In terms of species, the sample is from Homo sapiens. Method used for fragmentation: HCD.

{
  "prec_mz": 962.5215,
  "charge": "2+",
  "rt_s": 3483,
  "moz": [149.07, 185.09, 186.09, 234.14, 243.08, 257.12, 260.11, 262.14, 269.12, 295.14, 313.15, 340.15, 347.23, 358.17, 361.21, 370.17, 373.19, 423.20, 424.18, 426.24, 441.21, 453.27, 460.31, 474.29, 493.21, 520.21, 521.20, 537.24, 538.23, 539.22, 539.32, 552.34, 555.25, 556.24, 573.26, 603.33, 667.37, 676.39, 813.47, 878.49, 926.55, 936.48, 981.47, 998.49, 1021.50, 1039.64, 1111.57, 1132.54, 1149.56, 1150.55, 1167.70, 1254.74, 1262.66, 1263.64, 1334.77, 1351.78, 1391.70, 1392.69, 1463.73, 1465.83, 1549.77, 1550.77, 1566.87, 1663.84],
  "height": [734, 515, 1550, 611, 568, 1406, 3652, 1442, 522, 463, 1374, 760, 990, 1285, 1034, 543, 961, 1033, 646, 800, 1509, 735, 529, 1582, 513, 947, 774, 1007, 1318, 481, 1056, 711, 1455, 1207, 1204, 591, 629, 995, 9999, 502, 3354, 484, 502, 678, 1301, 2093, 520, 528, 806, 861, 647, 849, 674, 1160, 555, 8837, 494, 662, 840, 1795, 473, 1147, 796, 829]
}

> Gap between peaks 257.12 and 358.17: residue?
They sit 101.05 apart, and that matches threonine (T) (residue mass 101.05).

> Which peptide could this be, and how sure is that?
ANATTNPSQLLPLELVDK, confident, 99%

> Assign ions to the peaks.
y2	262.14
y3	361.21
y4	474.29
y5	603.33
y7	813.47
y8	926.55
y9	1039.64
y10	1167.70
y11	1254.74
y12	1351.78
y12²⁺	676.39
y13	1465.83
y14	1566.87
b2	186.09
b3	257.12
b4	358.17
b6	573.26
b10	998.49
b11	1111.57
b5-H2O	441.21
b6-H2O	555.25
b6-NH3	556.24
b10-NH3	981.47
internal PS	185.09
internal TNP-H2O	295.14
internal TNP	313.15
internal PSQL	426.24
internal LPLE	453.27
internal PSQLL	539.32
internal PLELV	552.34
internal PLELVD	667.37
Probably co-isolated: MQLSAELQSDTEEILSK, 2+, precursor 961.47. Ions: y2 234.14, b2 260.11, y3 347.23, b3 373.19, y4 460.31, y9 1021.50, y10 1149.56